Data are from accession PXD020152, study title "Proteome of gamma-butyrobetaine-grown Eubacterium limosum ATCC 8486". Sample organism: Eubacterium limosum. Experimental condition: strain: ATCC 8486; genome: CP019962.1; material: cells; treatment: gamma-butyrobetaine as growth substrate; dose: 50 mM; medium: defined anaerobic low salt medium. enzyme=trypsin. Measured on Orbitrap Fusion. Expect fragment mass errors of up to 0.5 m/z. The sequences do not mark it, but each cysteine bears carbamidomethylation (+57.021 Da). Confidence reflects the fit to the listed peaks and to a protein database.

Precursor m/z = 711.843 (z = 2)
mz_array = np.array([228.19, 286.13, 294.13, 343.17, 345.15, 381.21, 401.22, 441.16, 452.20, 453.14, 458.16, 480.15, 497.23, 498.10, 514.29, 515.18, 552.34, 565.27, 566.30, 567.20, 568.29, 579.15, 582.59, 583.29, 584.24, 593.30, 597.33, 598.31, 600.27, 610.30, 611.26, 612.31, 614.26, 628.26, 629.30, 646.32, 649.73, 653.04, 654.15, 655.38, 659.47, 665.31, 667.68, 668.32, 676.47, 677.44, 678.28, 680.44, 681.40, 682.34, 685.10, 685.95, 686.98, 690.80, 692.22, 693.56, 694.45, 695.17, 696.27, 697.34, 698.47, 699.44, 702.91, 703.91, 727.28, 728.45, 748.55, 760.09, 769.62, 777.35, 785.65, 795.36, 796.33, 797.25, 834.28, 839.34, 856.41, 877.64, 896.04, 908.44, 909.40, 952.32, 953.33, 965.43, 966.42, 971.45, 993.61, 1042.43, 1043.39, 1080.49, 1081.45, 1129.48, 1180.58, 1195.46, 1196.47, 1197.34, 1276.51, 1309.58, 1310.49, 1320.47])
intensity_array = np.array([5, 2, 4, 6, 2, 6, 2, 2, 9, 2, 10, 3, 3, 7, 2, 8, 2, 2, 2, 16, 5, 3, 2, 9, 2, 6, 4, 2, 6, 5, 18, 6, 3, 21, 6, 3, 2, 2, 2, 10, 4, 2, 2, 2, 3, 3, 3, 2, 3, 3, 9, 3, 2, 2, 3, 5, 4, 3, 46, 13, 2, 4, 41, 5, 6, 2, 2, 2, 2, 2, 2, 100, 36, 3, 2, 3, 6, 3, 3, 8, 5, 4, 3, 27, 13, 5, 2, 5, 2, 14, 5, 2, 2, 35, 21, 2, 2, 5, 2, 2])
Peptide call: INDDGIVEDASFK (prob. 99%)
Mods: none; Precursor neutral mass: 1421.671 Da; Order taken from the database: none
Annotation: y7 795.36, y6 696.27, p-H2O^2 702.91, y7 13C 796.33, y11 1195.46, y9 965.43, y11 13C 1196.47, b6 628.26, b6-NH3 611.26, y5 567.20, y10 1080.49, y9 13C 966.42, y6 13C 697.34, b4 458.16, y12^2 655.38, y4 452.20, b5 515.18, y8 908.44, b5-NH3 498.10, b3 343.17, b7 727.28, b6 13C 629.30, a6 600.27, b8 856.41, y3 381.21, b6-NH3 13C 612.31, b9 971.45, b6-H2O 610.30, b2 228.19, y10 13C 1081.45, y12 1309.58, y8 13C 909.40, b10 1042.43, y5 13C 568.29, y2 294.13, b5-H2O 497.23, b8-NH3 839.34, y12 13C 1310.49, b12 1276.51, b7 13C 728.45, b4-NH3 441.16, b11 1129.48, b10 13C 1043.39, y4 13C 453.14, y7-H2O 777.35